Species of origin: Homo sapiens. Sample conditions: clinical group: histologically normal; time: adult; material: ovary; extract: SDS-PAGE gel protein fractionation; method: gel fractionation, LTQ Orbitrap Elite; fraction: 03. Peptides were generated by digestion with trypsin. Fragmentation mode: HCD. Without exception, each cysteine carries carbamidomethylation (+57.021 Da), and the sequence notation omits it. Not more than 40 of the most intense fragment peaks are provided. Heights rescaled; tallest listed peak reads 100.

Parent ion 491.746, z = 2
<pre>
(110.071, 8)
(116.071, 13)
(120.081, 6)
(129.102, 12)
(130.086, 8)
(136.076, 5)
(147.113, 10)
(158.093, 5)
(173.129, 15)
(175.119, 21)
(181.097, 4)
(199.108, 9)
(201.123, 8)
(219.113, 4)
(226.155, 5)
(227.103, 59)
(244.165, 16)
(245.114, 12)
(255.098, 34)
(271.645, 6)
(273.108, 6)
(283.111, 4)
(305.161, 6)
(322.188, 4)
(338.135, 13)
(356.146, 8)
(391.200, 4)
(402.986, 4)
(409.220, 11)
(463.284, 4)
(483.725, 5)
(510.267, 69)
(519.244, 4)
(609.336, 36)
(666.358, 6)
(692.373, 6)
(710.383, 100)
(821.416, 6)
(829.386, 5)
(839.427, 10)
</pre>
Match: (ac)-TETVTSFR (confidence 99%)
Mods: acetylation on the N-terminus | Explained intensity: 66% | Bond coverage: 7 of 7 | Neutral mass: 981.477 Da
Annotated peaks: 175.119 (y1), 322.188 (y2), 409.220 (y3), 510.267 (y4), 609.336 (y5), 710.383 (y6), 839.427 (y7), 273.108 (b2), 158.093 (y1-NH3), 305.161 (y2-NH3), 692.373 (y6-H2O), 821.416 (y7-H2O), 255.098 (b2-H2O), 356.146 (b3-H2O), 116.071 (a1), 245.114 (a2), 173.129 (int TV-CO), 201.123 (int TV), 120.081 (imm(F))